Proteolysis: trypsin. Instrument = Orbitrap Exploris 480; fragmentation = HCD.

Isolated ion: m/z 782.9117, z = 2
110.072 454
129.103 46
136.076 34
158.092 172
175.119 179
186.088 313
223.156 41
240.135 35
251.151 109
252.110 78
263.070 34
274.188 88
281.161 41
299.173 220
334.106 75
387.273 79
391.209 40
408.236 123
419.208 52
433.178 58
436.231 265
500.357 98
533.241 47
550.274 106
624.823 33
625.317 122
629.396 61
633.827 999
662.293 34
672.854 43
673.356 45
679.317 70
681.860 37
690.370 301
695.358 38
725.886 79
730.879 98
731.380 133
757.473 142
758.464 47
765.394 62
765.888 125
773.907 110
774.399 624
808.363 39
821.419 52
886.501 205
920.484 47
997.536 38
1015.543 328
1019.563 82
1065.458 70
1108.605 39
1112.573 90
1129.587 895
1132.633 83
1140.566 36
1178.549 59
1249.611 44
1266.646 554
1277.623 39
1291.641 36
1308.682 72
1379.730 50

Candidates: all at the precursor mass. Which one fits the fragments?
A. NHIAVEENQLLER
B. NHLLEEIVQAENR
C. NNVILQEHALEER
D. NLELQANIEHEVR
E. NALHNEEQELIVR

The answer is E. A count of matched b and y ions gives 5 for A, 3 for B, 3 for C, 4 for D and 22 for E.

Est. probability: 99%
Fragment annotation:
- imm(H), 110.072
- a2, 158.092
- y1, 175.119
- b2, 186.088
- int. LH-CO, 223.156
- int. LH, 251.151
- int. HN, 252.110
- y2, 274.188
- b3-H2O, 281.161
- b3, 299.173
- y3, 387.273
- a4, 408.236
- b4-NH3, 419.208
- b4, 436.231
- y4, 500.357
- b5, 550.274
- y10-H2O 2+, 624.823
- y10-NH3 2+, 625.317
- y5, 629.396
- y10 2+, 633.827
- b6-NH3, 662.293
- b6, 679.317
- y11-NH3 2+, 681.860
- y11 2+, 690.370
- y12 2+, 725.886
- precursor-H2O 2+, 773.907
- precursor-NH3 2+, 774.399
- b7, 808.363
- y7, 886.501
- y8-H2O, 997.536
- y8, 1015.543
- b9, 1065.458
- y9, 1129.587
- b10, 1178.549
- y10-NH3, 1249.611
- y10, 1266.646
- b11, 1291.641
- y11, 1379.730